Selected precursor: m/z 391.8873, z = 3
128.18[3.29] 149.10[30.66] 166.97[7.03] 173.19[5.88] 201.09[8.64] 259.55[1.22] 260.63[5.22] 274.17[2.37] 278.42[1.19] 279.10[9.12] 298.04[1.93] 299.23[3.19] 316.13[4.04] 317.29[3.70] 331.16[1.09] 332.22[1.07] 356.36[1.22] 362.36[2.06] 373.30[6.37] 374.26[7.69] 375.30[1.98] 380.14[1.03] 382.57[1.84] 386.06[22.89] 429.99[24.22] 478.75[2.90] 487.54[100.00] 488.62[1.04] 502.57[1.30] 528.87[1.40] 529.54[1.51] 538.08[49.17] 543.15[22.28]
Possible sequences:
- VTDIKDDLVR (prob. 99%)
Chemical formula: C50H88N14O18 | Theoretical neutral mass: 1172.6401 Da | Error: -0.0 ppm | Cleavages seen: 6 of 9 | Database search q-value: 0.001 | Protein match: Isoleucine--tRNA ligase (ileS, A0A1M6B3W7) | Residues: 437-446 | Residues whose order the peaks leave open: D6-L8, V9-R10
Fragment matches:
128.18[3.29](none) 149.10[30.66](none) 166.97[7.03](none) 173.19[5.88](a2) 201.09[8.64](b2) 259.55[1.22](none) 260.63[5.22](none) 274.17[2.37](y2) 278.42[1.19](none) 279.10[9.12](b5^2) 298.04[1.93](none) 299.23[3.19](none) 316.13[4.04](b3) 317.29[3.70](none) 331.16[1.09](none) 332.22[1.07](none) 356.36[1.22](none) 362.36[2.06](none) 373.30[6.37](y6^2) 374.26[7.69](none) 375.30[1.98](none) 380.14[1.03](none) 382.57[1.84](none) 386.06[22.89](p-H2O^3) 429.99[24.22](y7^2) 478.75[2.90](none) 487.54[100.00](y8^2) 488.62[1.04](none) 502.57[1.30](none) 528.87[1.40](none) 529.54[1.51](none) 538.08[49.17](y9^2) 543.15[22.28](none)

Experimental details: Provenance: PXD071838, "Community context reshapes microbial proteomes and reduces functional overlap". The proteins were cleaved with trypsin. Frag. method: CID. MS2 resolution: low (0.5 m/z tolerance).